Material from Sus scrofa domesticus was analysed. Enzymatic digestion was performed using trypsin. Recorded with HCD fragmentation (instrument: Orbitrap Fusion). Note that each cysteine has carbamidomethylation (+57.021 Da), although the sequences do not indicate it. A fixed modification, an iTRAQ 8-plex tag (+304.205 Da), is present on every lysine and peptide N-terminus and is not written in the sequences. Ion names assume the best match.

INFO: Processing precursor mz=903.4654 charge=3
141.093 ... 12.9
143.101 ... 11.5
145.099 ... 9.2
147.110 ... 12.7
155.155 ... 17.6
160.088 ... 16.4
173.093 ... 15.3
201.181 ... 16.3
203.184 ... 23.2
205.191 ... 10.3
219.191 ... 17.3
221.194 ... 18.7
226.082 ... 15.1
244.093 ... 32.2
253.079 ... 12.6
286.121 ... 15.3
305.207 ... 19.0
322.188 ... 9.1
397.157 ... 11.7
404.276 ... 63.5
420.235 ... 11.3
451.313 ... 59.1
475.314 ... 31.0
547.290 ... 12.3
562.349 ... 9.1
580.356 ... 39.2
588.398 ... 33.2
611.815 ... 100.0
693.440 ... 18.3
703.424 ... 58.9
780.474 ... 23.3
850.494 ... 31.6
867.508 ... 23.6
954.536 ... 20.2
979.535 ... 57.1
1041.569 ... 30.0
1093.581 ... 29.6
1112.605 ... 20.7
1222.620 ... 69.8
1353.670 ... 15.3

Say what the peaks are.
1222.62	b8+
404.28	b1+
451.31	y1+
703.42	b4+
979.54	b6+
580.36	y2+
588.40	b3+
244.09	int(EN)
850.49	b5+
475.31	b2+
1041.57	y7+
1093.58	b7+
867.51	y5+
780.47	y4+
1112.61	y8+
954.54	y6+
693.44	y3+
173.09	int(AT)
1353.67	b9+
226.08	int(EN-H2O)
562.35	y2-H2O+

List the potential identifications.
VALDFENEMATAASSSSLEK
Assignment confidence: 0.99

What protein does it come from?
Actin, alpha skeletal muscle (ACTA1, P68137), residues 221 to 240; the same sequence is also encoded elsewhere (other genes: 16).

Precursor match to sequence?
Against the calculated m/z of 903.4685, the error is -3.4 ppm.